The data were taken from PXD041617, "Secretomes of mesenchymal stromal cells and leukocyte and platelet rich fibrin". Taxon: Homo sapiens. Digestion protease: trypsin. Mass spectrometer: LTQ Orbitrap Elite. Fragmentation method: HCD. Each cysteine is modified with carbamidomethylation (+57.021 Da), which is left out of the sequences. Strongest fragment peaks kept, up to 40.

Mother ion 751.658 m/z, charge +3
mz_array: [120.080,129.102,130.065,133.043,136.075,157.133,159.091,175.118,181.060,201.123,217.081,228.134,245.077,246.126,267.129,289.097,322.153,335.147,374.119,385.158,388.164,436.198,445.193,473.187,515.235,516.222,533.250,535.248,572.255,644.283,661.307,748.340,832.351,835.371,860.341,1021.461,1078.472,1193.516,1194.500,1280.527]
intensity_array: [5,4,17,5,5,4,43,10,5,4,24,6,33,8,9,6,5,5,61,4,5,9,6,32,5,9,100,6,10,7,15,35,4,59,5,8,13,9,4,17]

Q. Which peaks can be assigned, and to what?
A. 533.250 [y4], 374.119 [b3], 835.371 [y7], 159.091 [W immonium], 748.340 [y6], 245.077 [b2], 473.187 [b4], 217.081 [a2], 1280.527 [y11], 661.307 [y5], 1078.472 [y9], 572.255 [b5], 175.118 [y1], 516.222 [y4-NH3], 436.198 [y3], 267.129 [y4 2+], 644.283 [y5-NH3], 228.134 [VQ internal], 445.193 [a4], 289.097 [QC internal], 133.043 [C(cam) immonium], 335.147 [y2], 388.164 [VQC internal], 322.153 [y5-H2O 2+], 860.341 [b7], 515.235 [y4-H2O], 201.123 [LS internal], 832.351 [y14-H2O 2+]

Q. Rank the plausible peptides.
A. DEEVVQCLSDGWSSQPTCR (secure)

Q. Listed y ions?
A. y1, y2, y3, y4, y5, y6, y7, y9 and y11.